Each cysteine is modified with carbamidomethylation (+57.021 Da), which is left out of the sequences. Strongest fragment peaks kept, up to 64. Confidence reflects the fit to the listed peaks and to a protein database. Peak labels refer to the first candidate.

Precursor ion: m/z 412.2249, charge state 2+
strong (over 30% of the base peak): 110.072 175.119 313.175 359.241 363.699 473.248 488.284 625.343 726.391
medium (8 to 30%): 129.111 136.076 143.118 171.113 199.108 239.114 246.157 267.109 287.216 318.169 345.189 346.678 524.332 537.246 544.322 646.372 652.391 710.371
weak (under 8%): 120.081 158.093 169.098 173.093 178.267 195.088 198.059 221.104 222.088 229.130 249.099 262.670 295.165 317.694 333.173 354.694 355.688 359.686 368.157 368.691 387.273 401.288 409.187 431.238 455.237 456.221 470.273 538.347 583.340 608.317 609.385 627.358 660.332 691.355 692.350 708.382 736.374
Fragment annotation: 175.119: y1 +R; 246.157: y2 +A; 359.241: y3 +I; 488.284: y4 +E; 625.343: y5 +H; 313.175: y5++; 726.391: y6 +T; 363.699: y6++; 199.108: b2 +PT; 158.093: y1-NH3; 229.130: y2-NH3; 470.273: y4-H2O; 608.317: y5-NH3; 708.382: y6-H2O; 354.694: y6-H2O++; 171.113: a2; 221.104: int. TH-H2O; 239.114: int. TH; 249.099: int. HE-H2O; 267.109: int. HE; 368.157: int. THE; 110.072: Imm-H
Sequences that fit:
#1 PTHEIAR: confident
Modified residues: none; Calculated monoisotopic mass: 822.4348 Da; Precursor error: +0.5 ppm; Explained intensity: 59%; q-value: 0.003; Protein match: Amino acid ABC transporter, ATP-binding protein (braG, Q2K500); Position in protein: 79-85; Precursor neutral mass: 822.435 Da; Order not fixed by the main ion series: none

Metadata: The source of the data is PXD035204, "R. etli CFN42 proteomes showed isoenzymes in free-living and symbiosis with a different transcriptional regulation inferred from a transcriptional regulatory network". The specimen is from Rhizobium etli CFN 42. Digestion of the proteins employed trypsin. For these measurements the instrument was LTQ and fragmentation was done by HCD.